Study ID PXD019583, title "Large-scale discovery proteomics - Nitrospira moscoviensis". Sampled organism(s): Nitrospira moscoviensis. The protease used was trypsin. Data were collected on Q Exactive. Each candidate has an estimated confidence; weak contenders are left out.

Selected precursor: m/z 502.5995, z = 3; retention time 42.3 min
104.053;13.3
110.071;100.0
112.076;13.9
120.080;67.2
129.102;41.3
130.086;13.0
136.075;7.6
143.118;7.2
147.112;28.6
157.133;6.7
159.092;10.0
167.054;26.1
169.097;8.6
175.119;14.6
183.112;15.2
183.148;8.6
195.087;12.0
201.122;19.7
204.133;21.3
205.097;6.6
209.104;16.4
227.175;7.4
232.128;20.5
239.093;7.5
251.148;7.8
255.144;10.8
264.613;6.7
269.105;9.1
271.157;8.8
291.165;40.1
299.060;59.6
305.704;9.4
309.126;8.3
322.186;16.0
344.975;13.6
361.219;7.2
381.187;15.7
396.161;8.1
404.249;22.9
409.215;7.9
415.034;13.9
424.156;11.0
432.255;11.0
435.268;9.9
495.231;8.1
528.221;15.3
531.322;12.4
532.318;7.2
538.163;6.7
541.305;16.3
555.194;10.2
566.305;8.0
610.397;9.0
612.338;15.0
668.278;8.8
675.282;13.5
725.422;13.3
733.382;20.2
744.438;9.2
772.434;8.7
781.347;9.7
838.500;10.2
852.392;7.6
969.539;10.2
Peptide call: LDNGHMILAHISGK, probability 0.99
Formula: C65H108N20O19S
Monoisotopic mass: 1504.7820 Da
Mass error: -3.6 ppm
Explained intensity: 43%
Backbone bonds with an ion: 9 of 13
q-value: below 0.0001
From protein: Translation initiation factor IF-1 (infA, A0A0K2GAM5)
Peak identities: imm M at 104.053; imm H at 110.071; y1-H2O at 129.102; y1-NH3 at 130.086; y1 at 147.112; a2 at 201.122; y2 at 204.133; y5 2+ at 271.157; y3 at 291.165; int. NGH at 309.126; int. LAH at 322.186; y4 at 404.249; int. AHIS at 409.215; int. DNGH at 424.156; int. ILAH at 435.268; y5 at 541.305; y6 at 612.338; b6 at 668.278; y7 at 725.422; y8 at 838.500; y9 at 969.539
Apparently also in the isolation window: HSGVM[Oxidation]FVSDVAVSR, charge 3, m/z 502.91; its peaks: y1 at 175.119; y3 at 361.219; b4 at 381.187; y4 at 432.255; b5 at 528.221; y5 at 531.322; y7 at 733.382